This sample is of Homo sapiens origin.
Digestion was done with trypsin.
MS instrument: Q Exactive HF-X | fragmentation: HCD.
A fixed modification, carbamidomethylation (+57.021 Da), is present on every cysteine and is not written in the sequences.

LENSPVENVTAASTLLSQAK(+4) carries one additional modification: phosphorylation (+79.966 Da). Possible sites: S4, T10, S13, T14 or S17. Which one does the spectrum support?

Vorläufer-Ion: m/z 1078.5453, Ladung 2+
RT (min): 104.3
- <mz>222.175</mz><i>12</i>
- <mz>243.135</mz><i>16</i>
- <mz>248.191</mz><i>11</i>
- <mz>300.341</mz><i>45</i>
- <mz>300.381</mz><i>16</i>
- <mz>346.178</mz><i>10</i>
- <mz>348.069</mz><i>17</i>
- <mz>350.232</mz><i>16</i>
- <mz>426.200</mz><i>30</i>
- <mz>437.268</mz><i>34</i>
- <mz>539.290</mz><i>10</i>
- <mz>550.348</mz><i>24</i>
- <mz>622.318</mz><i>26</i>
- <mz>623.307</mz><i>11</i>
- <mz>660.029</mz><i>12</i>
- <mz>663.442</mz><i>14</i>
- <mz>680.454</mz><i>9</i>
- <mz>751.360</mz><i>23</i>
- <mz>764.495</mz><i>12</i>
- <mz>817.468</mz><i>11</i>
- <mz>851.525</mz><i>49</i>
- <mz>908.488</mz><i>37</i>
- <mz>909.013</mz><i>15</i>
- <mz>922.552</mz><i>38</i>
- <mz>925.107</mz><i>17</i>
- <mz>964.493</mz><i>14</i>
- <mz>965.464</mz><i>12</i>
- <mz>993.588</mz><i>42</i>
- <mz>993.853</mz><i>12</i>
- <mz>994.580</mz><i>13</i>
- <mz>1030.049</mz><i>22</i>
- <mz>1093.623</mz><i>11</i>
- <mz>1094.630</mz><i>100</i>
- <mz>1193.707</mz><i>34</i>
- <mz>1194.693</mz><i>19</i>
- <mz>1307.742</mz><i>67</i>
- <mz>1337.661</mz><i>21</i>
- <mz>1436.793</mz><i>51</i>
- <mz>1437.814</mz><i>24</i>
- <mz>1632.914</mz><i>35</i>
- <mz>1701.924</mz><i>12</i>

S4 bears the modification, and the peptide is LENS(ph)PVENVTAASTLLSQAK(+4). Localization to S4 is in line with y11 at 1094.630, y13 at 1307.742 and y14 at 1436.793; localization to T10 is not. The assignment to S4 agrees with y11 at 1094.630, y13 at 1307.742 and y14 at 1436.793, while the assignment to S13 does not. A fit to y11 at 1094.630, y13 at 1307.742 and y14 at 1436.793 is obtained with S4 and not with T14.

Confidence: very strong
Fragment assignments: 222.18 y2 | 243.14 b2 | 350.23 y3 | 426.20 b4-H3PO4 | 437.27 y4 | 550.35 y5 | 622.32 b6-H3PO4 | 663.44 y6 | 751.36 b7-H3PO4 | 764.50 y7 | 851.53 y8 | 908.49 y18-H3PO4^2+ | 922.55 y9 | 993.59 y10 | 1094.63 y11 | 1193.71 y12 | 1307.74 y13 | 1436.79 y14 | 1632.91 y16 | 1701.92 y17-H3PO4